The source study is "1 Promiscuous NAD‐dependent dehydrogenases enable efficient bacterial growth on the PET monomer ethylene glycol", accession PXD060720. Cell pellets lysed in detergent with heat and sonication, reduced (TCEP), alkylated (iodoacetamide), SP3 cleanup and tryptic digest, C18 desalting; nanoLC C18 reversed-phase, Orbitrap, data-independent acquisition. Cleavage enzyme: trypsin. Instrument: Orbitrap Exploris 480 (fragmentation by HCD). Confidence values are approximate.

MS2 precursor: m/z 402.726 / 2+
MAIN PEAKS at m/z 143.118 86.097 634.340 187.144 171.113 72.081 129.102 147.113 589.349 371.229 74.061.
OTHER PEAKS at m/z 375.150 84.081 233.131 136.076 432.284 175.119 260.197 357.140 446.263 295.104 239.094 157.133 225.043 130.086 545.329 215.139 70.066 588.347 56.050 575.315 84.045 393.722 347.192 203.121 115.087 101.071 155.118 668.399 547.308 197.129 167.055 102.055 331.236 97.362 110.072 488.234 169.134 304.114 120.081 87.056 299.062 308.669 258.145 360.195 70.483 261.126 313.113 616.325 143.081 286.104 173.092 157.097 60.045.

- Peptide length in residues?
  Residue count: 8.

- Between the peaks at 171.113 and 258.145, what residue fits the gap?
  Taking the difference yields 87.032, in agreement with serine (S), residue mass 87.032.

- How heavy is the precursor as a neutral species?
  Evaluating 2 × (m/z − 1.00728) gives 803.437 Da.

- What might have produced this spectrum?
  GLSDTALK, probability 99%

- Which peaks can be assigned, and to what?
  60.045 is immonium S, 74.061 is immonium T, 84.081 is immonium K-NH3, 86.097 is immonium L/I, 129.102 is y1-H2O, 130.086 is y1-NH3, 143.118 is a2, 147.113 is y1, 171.113 is b2, 173.092 is int. TA, 258.145 is b3, 260.197 is y2, 286.104 is int. SDT-H2O, 304.114 is int. SDT, 308.669 is y6-H2O++, 331.236 is y3, 375.150 is int. SDTA, 393.722 is precursor-H2O++, 432.284 is y4, 547.308 is y5, 616.325 is y6-H2O, 634.340 is y6

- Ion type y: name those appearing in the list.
  y1, y2, y3, y4, y5 and y6.

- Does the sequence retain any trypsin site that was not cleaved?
  No missed cleavages.